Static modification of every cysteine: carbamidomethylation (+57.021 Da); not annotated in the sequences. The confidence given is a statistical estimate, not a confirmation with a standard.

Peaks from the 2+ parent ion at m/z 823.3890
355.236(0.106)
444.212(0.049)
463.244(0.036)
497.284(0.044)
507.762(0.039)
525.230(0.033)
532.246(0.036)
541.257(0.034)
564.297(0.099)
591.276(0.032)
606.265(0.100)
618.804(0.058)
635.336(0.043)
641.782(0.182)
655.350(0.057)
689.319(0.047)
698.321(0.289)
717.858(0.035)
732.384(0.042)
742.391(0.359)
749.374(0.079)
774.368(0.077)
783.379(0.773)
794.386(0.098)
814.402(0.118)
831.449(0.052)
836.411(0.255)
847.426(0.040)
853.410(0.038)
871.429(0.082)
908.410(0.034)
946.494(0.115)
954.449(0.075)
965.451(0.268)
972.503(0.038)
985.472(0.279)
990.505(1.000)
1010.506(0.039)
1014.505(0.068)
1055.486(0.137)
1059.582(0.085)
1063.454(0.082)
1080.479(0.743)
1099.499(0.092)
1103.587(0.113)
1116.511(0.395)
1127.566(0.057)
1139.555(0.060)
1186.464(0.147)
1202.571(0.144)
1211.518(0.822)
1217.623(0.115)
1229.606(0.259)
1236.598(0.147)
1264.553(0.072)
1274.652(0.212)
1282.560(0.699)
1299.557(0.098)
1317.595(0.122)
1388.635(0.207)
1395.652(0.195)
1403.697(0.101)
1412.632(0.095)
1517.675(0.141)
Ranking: {"KEADFTTDDM(+31.99)ILSK": "40%", "anything else": "60%"}
Fragment ions:
355.236(0.106) <n/a>
444.212(0.049) <b4>
463.244(0.036) <n/a>
497.284(0.044) <n/a>
507.762(0.039) <n/a>
525.230(0.033) <n/a>
532.246(0.036) <n/a>
541.257(0.034) <n/a>
564.297(0.099) <n/a>
591.276(0.032) <b5>
606.265(0.100) <n/a>
618.804(0.058) <n/a>
635.336(0.043) <n/a>
641.782(0.182) <n/a>
655.350(0.057) <n/a>
689.319(0.047) <n/a>
698.321(0.289) <n/a>
717.858(0.035) <n/a>
732.384(0.042) <n/a>
742.391(0.359) <n/a>
749.374(0.079) <n/a>
774.368(0.077) <n/a>
783.379(0.773) <n/a>
794.386(0.098) <n/a>
814.402(0.118) <n/a>
831.449(0.052) <n/a>
836.411(0.255) <n/a>
847.426(0.040) <n/a>
853.410(0.038) <y7>
871.429(0.082) <n/a>
908.410(0.034) <b8>
946.494(0.115) <n/a>
954.449(0.075) <y8>
965.451(0.268) <n/a>
972.503(0.038) <n/a>
985.472(0.279) <n/a>
990.505(1.000) <n/a>
1010.506(0.039) <n/a>
1014.505(0.068) <n/a>
1055.486(0.137) <y9>
1059.582(0.085) <n/a>
1063.454(0.082) <n/a>
1080.479(0.743) <n/a>
1099.499(0.092) <n/a>
1103.587(0.113) <n/a>
1116.511(0.395) <n/a>
1127.566(0.057) <n/a>
1139.555(0.060) <n/a>
1186.464(0.147) <b10>
1202.571(0.144) <y10>
1211.518(0.822) <n/a>
1217.623(0.115) <n/a>
1229.606(0.259) <n/a>
1236.598(0.147) <n/a>
1264.553(0.072) <n/a>
1274.652(0.212) <n/a>
1282.560(0.699) <n/a>
1299.557(0.098) <b11>
1317.595(0.122) <y11>
1388.635(0.207) <y12>
1395.652(0.195) <n/a>
1403.697(0.101) <n/a>
1412.632(0.095) <b12>
1517.675(0.141) <y13>

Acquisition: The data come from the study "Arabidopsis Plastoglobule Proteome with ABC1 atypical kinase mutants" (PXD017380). Source species: Arabidopsis thaliana. Experimental condition: strain: Col-0; time: 2.5 weeks growth; medium: soil, 16 hour photoperiod. Protease for the digest: trypsin. Spectra from Q Exactive.